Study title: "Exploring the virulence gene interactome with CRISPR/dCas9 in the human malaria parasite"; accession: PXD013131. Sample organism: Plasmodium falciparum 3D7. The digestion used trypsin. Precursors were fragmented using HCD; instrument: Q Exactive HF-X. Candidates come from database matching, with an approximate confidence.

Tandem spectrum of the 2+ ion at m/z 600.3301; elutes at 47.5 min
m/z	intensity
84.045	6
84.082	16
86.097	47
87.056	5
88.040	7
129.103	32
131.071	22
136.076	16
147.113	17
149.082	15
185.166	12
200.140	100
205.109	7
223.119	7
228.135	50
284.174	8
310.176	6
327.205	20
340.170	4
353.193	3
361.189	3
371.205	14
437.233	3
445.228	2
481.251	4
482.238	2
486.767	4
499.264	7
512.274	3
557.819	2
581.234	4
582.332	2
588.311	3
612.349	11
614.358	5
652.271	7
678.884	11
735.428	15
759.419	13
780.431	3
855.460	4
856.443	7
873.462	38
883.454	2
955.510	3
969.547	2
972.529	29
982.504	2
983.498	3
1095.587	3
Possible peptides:
- NLVNFLQSHK (99%)
Chemical formula: C54H86N16O15; Backbone bonds with an ion: 8 of 9; Source protein: Merozoite surface protein 9 (MSP9, Q8I5D2); Residues: 116-125; Order not shown by the fragments: N1-L2
Peak identities: imm(Q-NH3) (84.045), imm(K-NH3) (84.082), imm(L/I) (86.097), a1+ (87.056), y1-H2O+ (129.103), y1+ (147.113), a2+ (200.140), b2+ (228.135), y2+ (284.174), b3-NH3+ (310.176), b3+ (327.205), y3-H2O+ (353.193), int. VNF (361.189), y3+ (371.205), y7++ (437.233), y4-H2O+ (481.251), y4-NH3+ (482.238), y8++ (486.767), y4+ (499.264), b5+ (588.311), y5+ (612.349), y6+ (759.419), y7+ (873.462), y8-NH3+ (955.510), y8+ (972.529)